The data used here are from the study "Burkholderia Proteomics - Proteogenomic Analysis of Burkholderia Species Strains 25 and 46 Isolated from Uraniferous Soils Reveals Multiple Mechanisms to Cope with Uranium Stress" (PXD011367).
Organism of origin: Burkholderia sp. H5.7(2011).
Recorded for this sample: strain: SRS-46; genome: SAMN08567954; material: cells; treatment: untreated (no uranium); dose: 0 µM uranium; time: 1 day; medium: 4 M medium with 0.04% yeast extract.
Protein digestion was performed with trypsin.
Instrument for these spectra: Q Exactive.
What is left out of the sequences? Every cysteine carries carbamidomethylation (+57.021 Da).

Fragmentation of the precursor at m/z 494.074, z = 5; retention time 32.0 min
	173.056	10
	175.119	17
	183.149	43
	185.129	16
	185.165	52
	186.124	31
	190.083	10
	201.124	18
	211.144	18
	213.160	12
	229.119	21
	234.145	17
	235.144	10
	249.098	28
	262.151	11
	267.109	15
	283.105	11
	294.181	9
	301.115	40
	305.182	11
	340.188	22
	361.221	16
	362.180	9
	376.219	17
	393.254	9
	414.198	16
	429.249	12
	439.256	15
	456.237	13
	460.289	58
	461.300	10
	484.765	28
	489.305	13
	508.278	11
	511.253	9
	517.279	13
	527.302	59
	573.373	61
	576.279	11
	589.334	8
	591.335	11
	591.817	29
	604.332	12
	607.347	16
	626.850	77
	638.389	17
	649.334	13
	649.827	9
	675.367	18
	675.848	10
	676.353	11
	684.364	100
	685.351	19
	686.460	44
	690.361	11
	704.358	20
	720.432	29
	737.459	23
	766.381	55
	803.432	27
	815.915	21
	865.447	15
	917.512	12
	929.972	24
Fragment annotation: y2 (234.145), y3 (305.182), y4 (376.219), y5 (489.305), y6 (604.332), y7 (675.367), y9 (917.512), y11²⁺ (591.817), y12²⁺ (649.334), y14²⁺ (766.381), y14³⁺ (511.253), y15²⁺ (815.915), y16²⁺ (865.447), y17²⁺ (929.972), y19³⁺ (690.361), b2 (213.160), b7 (737.459), y13-H2O²⁺ (675.848), b7-NH3 (720.432), a2 (185.165), int(PIE) (340.188), int(PIEV) (439.256), y13-H2O²⁺ isotope (676.353)
Top candidate: VLGKPIEVVYADHQNKADIAASK
Match probability: 0.99
Modified residues: none | Elemental formula: C110H180N30O34 | Theoretical neutral mass: 2465.3278 Da | Explained intensity: 31% | Order not fixed by the main ion series: V1-L2, G3-K4, P5-I6, Y10-A11, H13-Q14, N15-K16, S22-K23